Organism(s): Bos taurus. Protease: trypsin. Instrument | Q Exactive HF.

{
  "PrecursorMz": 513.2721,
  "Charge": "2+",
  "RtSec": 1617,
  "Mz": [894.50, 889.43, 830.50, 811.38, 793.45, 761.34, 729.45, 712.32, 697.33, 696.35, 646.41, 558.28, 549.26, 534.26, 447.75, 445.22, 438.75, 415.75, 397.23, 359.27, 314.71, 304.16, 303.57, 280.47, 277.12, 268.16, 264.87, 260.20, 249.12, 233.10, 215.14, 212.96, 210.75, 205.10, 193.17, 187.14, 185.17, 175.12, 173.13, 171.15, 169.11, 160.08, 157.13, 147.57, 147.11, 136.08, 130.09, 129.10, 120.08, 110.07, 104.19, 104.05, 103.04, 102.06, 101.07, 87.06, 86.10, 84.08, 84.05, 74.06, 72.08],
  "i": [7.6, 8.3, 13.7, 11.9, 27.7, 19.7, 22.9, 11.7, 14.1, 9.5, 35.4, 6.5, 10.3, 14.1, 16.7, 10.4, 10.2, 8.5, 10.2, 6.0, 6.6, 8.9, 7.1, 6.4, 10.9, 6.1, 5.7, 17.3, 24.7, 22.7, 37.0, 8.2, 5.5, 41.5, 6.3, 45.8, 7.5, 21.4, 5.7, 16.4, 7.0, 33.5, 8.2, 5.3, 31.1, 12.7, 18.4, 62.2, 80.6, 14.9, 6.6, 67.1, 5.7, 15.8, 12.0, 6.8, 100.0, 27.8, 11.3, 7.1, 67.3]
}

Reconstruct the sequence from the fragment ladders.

The precursor has m/z 513.2721 and charge 2+, which gives a neutral mass of 1024.530 Da.

The y ions, taken from the C-terminus, build up from water plus a proton (19.018):
y1 147.11: +128.09 = K
y2 260.20: +113.09 = L/I
y3 359.27: +99.07 = V
y 646.41: +287.14 = tentatively C(+71.04) + L/I, or M + R, or T + W, order unknown
y 793.45: +147.04 = M(+15.99)
y 894.50: +101.05 = T
Beyond the last y ion, up to the whole peptide (MH+): 131.04 = M

Reading, N- to C-terminus: MTM[Oxidation][gap 287.14]VLK (unresolved stretches are given as masses). I and L are not distinguished.

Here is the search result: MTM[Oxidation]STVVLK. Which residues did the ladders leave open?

287.14 Da is STV, whose residues add up to 287.148.
The whole peptide comes to 1024.530 Da, against 1024.530 measured.

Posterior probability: 0.99
Assignments: Imm-V = 72.08, Imm-T = 74.06, Imm-K-17 = 84.08, Imm-L/I = 86.10, Imm-M = 104.05, y1-18 = 129.10, y1-17 = 130.09, y1 = 147.11, a2 = 205.10, b2 = 233.10, y2 = 260.20, y6-18(2+) = 314.71, y3 = 359.27, y7(2+) = 397.23, y8-64(2+) = 415.75, y8-18(2+) = 438.75, y8(2+) = 447.75, y6 = 646.41, y7-64 = 729.45, y7 = 793.45, y8-64 = 830.50, y8 = 894.50